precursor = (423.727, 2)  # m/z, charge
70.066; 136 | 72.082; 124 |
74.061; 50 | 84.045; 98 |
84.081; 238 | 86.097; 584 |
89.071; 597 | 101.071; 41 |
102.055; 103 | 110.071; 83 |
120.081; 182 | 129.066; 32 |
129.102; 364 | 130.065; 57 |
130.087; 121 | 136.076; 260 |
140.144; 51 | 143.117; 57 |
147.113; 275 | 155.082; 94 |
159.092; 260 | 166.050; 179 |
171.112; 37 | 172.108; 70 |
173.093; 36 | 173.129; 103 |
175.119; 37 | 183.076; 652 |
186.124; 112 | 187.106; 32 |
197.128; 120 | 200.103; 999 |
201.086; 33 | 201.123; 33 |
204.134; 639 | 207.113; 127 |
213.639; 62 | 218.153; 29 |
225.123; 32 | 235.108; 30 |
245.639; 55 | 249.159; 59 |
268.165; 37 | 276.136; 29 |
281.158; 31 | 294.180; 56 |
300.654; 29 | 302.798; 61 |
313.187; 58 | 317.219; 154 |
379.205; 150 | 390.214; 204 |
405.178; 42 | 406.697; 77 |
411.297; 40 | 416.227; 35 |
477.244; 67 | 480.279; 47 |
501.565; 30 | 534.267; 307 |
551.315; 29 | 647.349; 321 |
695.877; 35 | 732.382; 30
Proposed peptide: AQLGSWGK
Estimated probability: 0.99
Mods: none | Chemical formula: C38H59N11O11 | Explained intensity: 62% | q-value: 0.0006 | Species: Mus musculus | Measured neutral mass: 845.439 Da
Peak identities:
200.10: b2
183.08: b2-NH3
204.13: y2
86.10: L/I immonium
129.10: y1-H2O
647.35: y6
534.27: y5
147.11: y1
159.09: W immonium
84.08: K-NH3 immonium
390.21: y3
379.21: y7-H2O++
130.09: y1-NH3
186.12: y2-H2O
84.05: Q-NH3 immonium
172.11: a2
477.24: y4
313.19: b3
143.12: int. LG-CO
101.07: Q immonium
171.11: int. LG
187.11: y2-NH3
Probably co-isolated: M(+15.99)KEIAEAYLGK (3+), giving b2 276.14, y3 317.22, b3 405.18, y4 480.28, y5 551.32

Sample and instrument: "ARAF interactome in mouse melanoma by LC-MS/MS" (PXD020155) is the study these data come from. Origin (species): Mus musculus. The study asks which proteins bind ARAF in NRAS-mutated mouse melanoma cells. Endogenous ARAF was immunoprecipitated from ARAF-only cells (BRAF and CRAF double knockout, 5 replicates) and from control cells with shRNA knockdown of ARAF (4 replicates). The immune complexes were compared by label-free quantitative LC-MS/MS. The sample: strain: NRAS-mutated mouse melanoma cells; material: cultured melanoma cells; medium: HAM F-12 with 10% fetal bovine serum; extract: anti-ARAF immunoprecipitation, on-bead tryptic digest. Protein digestion was performed with trypsin. How were the spectra acquired? On Q Exactive HF-X, using HCD.